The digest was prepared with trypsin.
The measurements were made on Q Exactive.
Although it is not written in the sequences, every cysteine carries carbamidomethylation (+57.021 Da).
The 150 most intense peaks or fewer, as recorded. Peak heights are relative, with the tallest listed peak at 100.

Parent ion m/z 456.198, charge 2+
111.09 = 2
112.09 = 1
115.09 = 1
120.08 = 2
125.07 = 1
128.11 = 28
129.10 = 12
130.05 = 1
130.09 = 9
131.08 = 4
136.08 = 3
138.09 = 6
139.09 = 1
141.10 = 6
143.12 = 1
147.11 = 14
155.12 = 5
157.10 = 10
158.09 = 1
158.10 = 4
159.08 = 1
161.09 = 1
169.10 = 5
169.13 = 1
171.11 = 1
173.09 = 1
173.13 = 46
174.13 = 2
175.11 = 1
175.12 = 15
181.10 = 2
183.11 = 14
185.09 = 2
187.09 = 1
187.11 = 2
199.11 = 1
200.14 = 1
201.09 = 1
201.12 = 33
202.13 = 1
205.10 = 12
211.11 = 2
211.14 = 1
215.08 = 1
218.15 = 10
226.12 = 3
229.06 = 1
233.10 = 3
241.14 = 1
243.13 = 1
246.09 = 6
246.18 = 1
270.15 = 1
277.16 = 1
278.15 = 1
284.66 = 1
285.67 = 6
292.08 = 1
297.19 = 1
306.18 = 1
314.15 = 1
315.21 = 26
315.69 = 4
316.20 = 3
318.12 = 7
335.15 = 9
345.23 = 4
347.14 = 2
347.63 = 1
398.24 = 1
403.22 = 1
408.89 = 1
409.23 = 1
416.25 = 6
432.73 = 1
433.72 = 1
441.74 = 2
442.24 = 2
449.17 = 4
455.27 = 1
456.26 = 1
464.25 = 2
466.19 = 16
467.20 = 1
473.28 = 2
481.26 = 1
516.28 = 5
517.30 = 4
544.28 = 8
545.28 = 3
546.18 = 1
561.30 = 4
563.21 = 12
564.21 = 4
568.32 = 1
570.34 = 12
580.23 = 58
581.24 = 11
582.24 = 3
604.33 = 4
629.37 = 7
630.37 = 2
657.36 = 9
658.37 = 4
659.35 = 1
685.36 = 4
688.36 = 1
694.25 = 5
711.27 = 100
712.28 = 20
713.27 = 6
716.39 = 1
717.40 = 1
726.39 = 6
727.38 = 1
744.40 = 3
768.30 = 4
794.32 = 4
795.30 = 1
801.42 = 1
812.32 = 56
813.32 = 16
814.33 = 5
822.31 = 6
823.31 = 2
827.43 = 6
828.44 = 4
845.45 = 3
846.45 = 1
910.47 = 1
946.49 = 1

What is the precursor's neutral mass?
910.381 Da, which is the difference m/z − 1.00728 multiplied by 2.

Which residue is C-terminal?
R (arginine).

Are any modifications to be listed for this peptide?
Nope.

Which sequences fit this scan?
VTMNMCR
Confidence: 99%

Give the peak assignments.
{"175.12": "y(1)", "335.15": "y(2)", "466.19": "y(3)", "580.23": "y(4)", "711.27": "y(5)", "812.32": "y(6)", "201.12": "b(2)", "158.09": "y(1)-NH3", "318.12": "y(2)-NH3", "449.17": "y(3)-NH3", "563.21": "y(4)-NH3", "694.25": "y(5)-NH3", "347.63": "y(5)-NH3 2+", "794.32": "y(6)-H2O", "183.11": "b(2)-H2O", "314.15": "b(3)-H2O", "173.13": "a(2)", "205.10": "internal TM-CO", "215.08": "internal TM-H2O", "233.10": "internal TM", "246.09": "internal MN", "292.08": "internal MC", "347.14": "internal TMN", "112.09": "Imm-R-NH3", "174.13": "a(2) 13C", "202.13": "b(2) 13C", "467.20": "y(3) 13C", "564.21": "y(4)-NH3 13C", "581.24": "y(4) 13C", "582.24": "y(4) 13C2", "712.28": "y(5) 13C", "813.32": "y(6) 13C", "814.33": "y(6) 13C2"}

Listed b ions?
b2.

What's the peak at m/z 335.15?
The ion at m/z 335.15 is y(2), corresponding to the last 2 residues (CR), charge 1+.

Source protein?
Alpha-2-macroglobulin (A2M, Q7SIH1, Bos taurus), residues 264 to 270.